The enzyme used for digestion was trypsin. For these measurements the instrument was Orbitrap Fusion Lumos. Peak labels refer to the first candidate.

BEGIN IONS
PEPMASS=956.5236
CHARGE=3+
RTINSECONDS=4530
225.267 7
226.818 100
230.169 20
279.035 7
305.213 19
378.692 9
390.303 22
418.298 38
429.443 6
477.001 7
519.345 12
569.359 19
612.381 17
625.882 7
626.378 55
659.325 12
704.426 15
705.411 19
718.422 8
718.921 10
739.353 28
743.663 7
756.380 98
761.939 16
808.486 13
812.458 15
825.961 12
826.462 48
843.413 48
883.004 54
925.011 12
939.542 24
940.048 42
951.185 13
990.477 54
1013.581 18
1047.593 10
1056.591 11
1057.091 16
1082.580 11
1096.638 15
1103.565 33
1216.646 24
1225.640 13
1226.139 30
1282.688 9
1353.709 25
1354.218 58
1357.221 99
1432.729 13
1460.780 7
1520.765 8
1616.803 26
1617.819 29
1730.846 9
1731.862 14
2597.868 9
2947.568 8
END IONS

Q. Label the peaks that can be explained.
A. [(756.380, "y6"), (626.378, "b6++"), (883.004, "b11++"), (990.477, "y8"), (826.462, "b10++"), (843.413, "y7"), (940.048, "b12++ isotope"), (418.298, "b1"), (1103.565, "y9"), (1226.139, "y19++ isotope"), (1617.819, "y14 isotope"), (739.353, "y6-NH3"), (1616.803, "y14"), (1216.646, "y10"), (939.542, "b12++"), (390.303, "a1"), (705.411, "b4"), (569.359, "b5++"), (305.213, "whole tag"), (1057.091, "b14++ isotope"), (761.939, "b9++"), (1731.862, "y15 isotope"), (1225.640, "y19++"), (1432.729, "y12"), (519.345, "b2"), (659.325, "y5"), (1056.591, "b14++"), (1047.593, "b14-H2O++"), (718.921, "b8++ isotope"), (378.692, "y6++"), (1730.846, "y15"), (718.422, "b8++")]

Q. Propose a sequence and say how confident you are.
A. (tmtpro)-LTGEK(tmtpro)NPSSELLFSPPMQQR (99%)

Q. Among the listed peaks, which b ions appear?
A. b1, b2, b4, b5, b6, b8, b9, b10, b11, b12 and b14.

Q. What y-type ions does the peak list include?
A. y5, y6, y7, y8, y9, y10, y12, y14, y15 and y19.

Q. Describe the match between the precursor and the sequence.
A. The calculated m/z comes out at 956.5242, for an error of -0.6 ppm.

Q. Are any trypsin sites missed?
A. 1 missed: after K5.